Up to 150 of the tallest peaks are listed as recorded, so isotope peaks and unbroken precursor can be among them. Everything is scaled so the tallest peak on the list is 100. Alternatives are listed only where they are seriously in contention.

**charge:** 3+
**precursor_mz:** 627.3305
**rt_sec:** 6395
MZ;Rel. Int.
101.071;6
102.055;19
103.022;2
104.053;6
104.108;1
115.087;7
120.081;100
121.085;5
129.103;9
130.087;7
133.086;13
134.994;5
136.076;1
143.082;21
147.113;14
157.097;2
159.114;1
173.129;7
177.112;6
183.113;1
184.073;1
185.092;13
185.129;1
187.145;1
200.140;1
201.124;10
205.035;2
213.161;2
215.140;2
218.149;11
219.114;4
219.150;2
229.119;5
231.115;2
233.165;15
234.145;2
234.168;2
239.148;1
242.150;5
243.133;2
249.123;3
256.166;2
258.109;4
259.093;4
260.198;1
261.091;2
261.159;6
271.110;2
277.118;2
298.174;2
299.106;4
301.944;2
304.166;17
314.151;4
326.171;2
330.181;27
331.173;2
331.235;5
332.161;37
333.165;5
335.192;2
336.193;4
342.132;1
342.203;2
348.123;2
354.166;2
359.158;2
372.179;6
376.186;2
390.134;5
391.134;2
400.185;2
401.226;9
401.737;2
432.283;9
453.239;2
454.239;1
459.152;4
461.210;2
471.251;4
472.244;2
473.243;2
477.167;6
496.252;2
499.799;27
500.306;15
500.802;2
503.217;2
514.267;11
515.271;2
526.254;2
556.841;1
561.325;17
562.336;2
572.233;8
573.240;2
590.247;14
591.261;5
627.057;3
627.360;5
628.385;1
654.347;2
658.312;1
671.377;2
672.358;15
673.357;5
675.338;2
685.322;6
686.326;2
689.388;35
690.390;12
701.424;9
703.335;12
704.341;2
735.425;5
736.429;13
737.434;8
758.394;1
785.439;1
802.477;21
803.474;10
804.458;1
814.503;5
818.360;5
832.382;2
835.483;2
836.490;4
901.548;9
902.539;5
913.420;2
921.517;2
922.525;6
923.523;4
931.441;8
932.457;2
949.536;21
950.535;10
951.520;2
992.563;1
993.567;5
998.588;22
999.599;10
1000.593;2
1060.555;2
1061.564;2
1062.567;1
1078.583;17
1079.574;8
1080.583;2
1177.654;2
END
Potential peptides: {"LSMEELVEFLQETLAK": 0.99}
Mods: none
Share of listed intensity explained: 62%
Bonds covered: 14 of 15
Protein match: USP6 N-terminal-like protein (Usp6nl, Q80XC3)
Species: Mus musculus
Neutral mass: 1878.970 Da
Fragment ions: imm(Q) (101.07), imm(E) (102.06), imm(M) (104.05), imm(F) (120.08), imm(F) 13C (121.09), y(1)-H2O (129.10), y(1)-NH3 (130.09), y(1) (147.11), a(2) (173.13), b(2)-H2O (183.11), int. LA (185.13), int. TL-CO (187.15), y(2)-H2O (200.14), b(2) (201.12), int. LV (213.16), int. TL (215.14), y(2) (218.15), y(2) 13C (219.15), int. VE (229.12), int. FL-CO (233.17), int. FL-CO 13C (234.17), int. LQ (242.15), int. EL (243.13), int. EF-CO (249.12), int. QE (258.11), int. EE (259.09), int. ME (261.09), int. FL (261.16), int. EF (277.12), a(3) (304.17), b(3)-H2O (314.15), y(3) (331.24), b(3) (332.16), b(3) 13C (333.17), y(6)-H2O²⁺ (336.19), int. ELV (342.20), int. SME (348.12), int. EEL-H2O (354.17), int. QET (359.16), int. EEL (372.18), int. VEF (376.19), int. MEE (390.13), int. MEE 13C (391.13), y(7)²⁺ (401.74), y(4) (432.28), b(4) (461.21), int. LQET (472.24), int. SMEE (477.17), int. MEEL (503.22), y(5) (561.33), b(5)-H2O (572.23), b(5)-H2O 13C (573.24), b(5) (590.25), y(6)-H2O (671.38), y(6)-NH3 (672.36), y(6)-NH3 13C (673.36), a(6) (675.34), b(6)-H2O (685.32), b(6)-H2O 13C (686.33), y(6) (689.39), y(6) 13C (690.39), b(6) (703.34), b(6) 13C (704.34), y(7)-NH3 (785.44), y(7) (802.48), y(7) 13C (803.47), b(8)-H2O (913.42), b(8) (931.44), y(8) (949.54), y(8) 13C (950.54), y(9)-H2O (1060.56), y(9)-H2O 13C (1061.56), y(9)-H2O 13C2 (1062.57), y(9) (1078.58), y(10) (1177.65)

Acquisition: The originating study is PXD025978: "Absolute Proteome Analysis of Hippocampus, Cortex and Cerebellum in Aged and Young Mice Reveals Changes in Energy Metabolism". Sample: Mus musculus. Label-free total protein approach proteomics comparing young (1 month) and aged (22 month) mouse brains. Hippocampus, frontal cortex and cerebellum from five animals per age group were analysed to assess age-related changes in energy metabolism and neurotransmission proteins. Sample conditions: strain: C57BL/10J; extract: SDS lysate, MED FASP LysC and trypsin digest. Digestion: trypsin. Acquired on Q Exactive HF with HCD.